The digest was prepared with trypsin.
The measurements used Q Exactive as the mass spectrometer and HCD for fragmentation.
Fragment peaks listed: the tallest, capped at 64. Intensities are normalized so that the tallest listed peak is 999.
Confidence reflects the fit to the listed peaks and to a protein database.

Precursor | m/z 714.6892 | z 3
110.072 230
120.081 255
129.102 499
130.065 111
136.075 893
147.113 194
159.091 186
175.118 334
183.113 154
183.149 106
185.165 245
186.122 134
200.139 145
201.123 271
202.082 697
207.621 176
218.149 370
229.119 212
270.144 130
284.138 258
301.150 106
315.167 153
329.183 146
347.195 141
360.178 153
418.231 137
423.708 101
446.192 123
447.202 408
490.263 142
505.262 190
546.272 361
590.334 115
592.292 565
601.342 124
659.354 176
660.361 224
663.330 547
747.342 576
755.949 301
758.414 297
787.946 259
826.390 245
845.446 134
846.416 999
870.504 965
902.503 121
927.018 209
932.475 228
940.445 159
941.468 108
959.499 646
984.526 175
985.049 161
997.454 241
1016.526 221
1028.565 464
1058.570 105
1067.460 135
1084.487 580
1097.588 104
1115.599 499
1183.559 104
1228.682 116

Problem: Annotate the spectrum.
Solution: 129.102: y(1)-H2O | 136.075: immonium Y | 147.113: y(1) | 159.091: immonium W | 186.122: internal GK | 200.139: y(2)-H2O | 201.123: y(2)-NH3 | 218.149: y(2) | 284.138: internal PW | 301.150: b(3) | 329.183: y(3)-H2O | 347.195: y(3) | 418.231: y(4) | 423.708: b(7)²⁺ | 447.202: internal PWY | 505.262: y(5) | 546.272: internal PWYV | 592.292: y(6) | 659.354: internal PWYVL | 663.330: y(7) | 747.342: b(6) | 826.390: y(8) | 846.416: b(7) | 940.445: y(9) | 959.499: b(8) | 997.454: y(10) | 1058.570: b(9) | 1067.460: y(11)-NH3 | 1084.487: y(11) | 1183.559: y(12)

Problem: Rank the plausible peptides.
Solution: DGKPWYVLVSGNYASSAEAK, 0.99

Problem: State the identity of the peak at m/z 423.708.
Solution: m/z 423.708, ion b(7)²⁺, the first 7 residues (DGKPWYV), charge 2+.

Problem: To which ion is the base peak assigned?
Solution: The ion b(7) accounts for m/z 846.416: the first 7 residues (DGKPWYV), charge 1+.

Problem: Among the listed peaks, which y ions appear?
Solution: y1, y2, y3, y4, y5, y6, y7, y8, y9, y10, y11 and y12.